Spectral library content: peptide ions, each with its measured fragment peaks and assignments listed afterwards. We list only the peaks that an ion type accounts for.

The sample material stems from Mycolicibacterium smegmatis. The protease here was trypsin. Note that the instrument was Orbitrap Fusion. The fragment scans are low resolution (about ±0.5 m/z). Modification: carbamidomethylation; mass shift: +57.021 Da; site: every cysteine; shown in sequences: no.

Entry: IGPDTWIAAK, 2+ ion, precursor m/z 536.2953
129.1 999 y1-18
143.1 54 a2
147.2 246 y1
159.1 765 W immonium
171.2 74 b2
218.2 64 y2
289.2 181 y3
365.3 191 b4-18
383.3 119 b4
402.2 110 y4
451.2 256 y8^2+
588.3 120 y5
589.3 45 y5 M+1
689.4 137 y6
804.5 190 y7
901.5 57 y8
958.5 181 y9
959.5 54 y9 M+1
Confidence: 0.99

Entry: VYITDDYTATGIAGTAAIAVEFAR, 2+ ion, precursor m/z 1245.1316
136.1 463 Y immonium
175.1 588 y1
246.0 389 y2
263.1 591 b2
459.2 488 b4-18
477.2 480 b4
522.2 459 y4
621.3 338 y5
692.4 687 y6
1105.6 999 y11
1106.5 250 y11 M+1
1176.7 998 y12
1177.6 318 y12 M+1
1195.7 233 y23^2+
1346.7 511 y14
1447.7 315 y15
Confidence: 0.99

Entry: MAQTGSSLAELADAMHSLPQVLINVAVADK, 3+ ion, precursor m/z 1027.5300
175.0 816 a2
203.1 827 b2
331.1 885 b3
333.2 628 y3
432.2 805 b4 or y4
503.4 693 y5
602.2 352 y6
663.3 533 b7
716.4 609 y7
739.5 467 b15^2+
802.8 299 y15^2+
903.6 287 y17^2+
942.6 395 y9
943.6 287 y9 M+1
961.2 303 y18^2+
1021.6 620 precursor-18^3+
1117.7 999 y21^2+
1152.9 294 y22^2+
1266.8 915 y12
1267.8 920 y12 M+1
1325.6 539 y26^2+ or b26^2+
1376.2 557 y27^2+
Confidence: 0.99

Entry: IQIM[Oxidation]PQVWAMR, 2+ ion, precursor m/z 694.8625
159.2 172 W immonium
175.2 160 y1
214.2 38 a2
225.2 74 b2-17
242.1 546 b2
289.2 57 y2-17
355.3 248 b3
377.4 33 y3
502.3 49 b4
563.2 88 y4
582.2 42 b5-17
662.6 150 y5
663.4 84 y5 M+1
773.4 38 y6-17
887.6 999 y7
888.6 217 y7 M+1
1034.5 118 y8
1035.5 59 y8 M+1
1083.6 364 b9
1084.7 136 b9 M+1
1147.6 149 y9
1148.7 30 y9 M+1
Confidence: 0.99

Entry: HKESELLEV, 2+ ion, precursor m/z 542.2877
247.1 137 y2
266.3 243 b2
482.2 86 b4
593.2 215 b5-18
611.3 201 b5
706.4 255 b6-18
724.4 999 b6
725.4 213 b6 M+1
819.5 144 b7-18
837.5 416 b7
928.6 57 y8-18
966.5 171 b8
Confidence: 0.99